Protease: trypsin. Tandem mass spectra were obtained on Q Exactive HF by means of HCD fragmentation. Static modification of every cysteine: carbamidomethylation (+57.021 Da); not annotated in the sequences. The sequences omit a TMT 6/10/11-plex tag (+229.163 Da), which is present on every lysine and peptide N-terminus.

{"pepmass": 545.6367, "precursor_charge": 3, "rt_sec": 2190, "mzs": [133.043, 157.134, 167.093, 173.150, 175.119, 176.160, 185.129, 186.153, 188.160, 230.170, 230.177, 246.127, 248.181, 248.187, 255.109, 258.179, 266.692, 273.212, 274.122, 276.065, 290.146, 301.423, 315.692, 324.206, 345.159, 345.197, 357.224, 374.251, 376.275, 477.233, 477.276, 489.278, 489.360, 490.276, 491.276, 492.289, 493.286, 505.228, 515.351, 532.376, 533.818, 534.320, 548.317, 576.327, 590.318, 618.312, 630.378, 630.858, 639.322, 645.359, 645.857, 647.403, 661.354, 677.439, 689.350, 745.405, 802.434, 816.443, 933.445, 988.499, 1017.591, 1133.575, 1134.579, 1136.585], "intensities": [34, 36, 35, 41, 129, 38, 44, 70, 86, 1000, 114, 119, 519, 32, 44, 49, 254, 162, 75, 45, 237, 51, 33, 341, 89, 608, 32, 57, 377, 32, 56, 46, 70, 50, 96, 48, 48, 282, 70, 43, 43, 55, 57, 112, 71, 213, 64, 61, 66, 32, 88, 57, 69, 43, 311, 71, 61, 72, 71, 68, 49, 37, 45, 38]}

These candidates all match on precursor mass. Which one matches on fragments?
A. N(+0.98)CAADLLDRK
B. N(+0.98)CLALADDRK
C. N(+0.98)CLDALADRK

Candidate B: N(+0.98)CLALADDRK.

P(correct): 0.99
Annotated peaks: immonium C(cam) (133.043) | LA-CO internal (157.134) | LA internal (185.129) | cleaved tag (230.170) | CL-CO internal (246.127) | y2-NH3^2 (258.179) | y2^2 (266.692) | CL internal (274.122) | y3-NH3^2 (315.692) | y3^2 (324.206) | CLA internal (345.159) | b1 (345.197) | y1 (376.275) | a2 (477.233) | b2 (505.228) | y2-NH3 (515.351) | y2 (532.376) | a3 (590.318) | b3 (618.312) | y3-NH3 (630.378) | y9^2 (645.857) | y3 (647.403) | a4 (661.354) | b4 (689.350) | y4-NH3 (745.405) | b5 (802.434) | y5-NH3 (816.443) | b7 (988.499) | y7 (1017.591)